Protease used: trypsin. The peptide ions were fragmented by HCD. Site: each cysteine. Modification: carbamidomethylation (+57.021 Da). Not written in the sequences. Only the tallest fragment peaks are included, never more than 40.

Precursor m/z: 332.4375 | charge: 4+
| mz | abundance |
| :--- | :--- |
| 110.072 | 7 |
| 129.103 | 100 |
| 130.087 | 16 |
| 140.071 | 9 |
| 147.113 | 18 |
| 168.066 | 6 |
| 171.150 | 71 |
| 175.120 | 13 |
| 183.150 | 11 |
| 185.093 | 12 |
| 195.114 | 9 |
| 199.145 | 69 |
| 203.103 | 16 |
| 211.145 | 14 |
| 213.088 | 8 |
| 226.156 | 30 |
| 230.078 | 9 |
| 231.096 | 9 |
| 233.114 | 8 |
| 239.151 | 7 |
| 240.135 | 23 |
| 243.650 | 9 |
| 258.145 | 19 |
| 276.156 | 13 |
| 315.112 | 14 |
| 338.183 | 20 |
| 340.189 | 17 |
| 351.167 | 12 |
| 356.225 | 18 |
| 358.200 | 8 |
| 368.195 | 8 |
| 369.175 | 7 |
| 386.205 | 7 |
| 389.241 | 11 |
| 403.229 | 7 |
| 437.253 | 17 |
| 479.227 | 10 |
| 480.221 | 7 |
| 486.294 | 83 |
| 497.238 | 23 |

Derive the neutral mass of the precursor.
M = (m/z − 1.00728) × 4 = 1325.721 Da.

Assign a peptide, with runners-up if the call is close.
1. TEQKEPKPLEK | high

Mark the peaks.
y1-H2O at 129.103, y4 at 486.294, y2-H2O at 258.145, y1 at 147.113, y6++ at 356.225, internal-PLE at 340.189, y1-NH3 at 130.087, a2 at 203.103, y2 at 276.156, y3 at 389.241, b2 at 231.096, y4++ at 243.650, internal-EQK-H2O at 368.195, b2-H2O at 213.088, internal-EQK at 386.205

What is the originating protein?
DnaJ homolog subfamily C member 12 (DNAJC12, Q9UKB3), residues 147 to 157.

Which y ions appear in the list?
y1, y2, y3, y4 and y6.

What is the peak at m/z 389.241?
The ion at m/z 389.241 is y3, corresponding to the last 3 residues (LEK), charge 1+.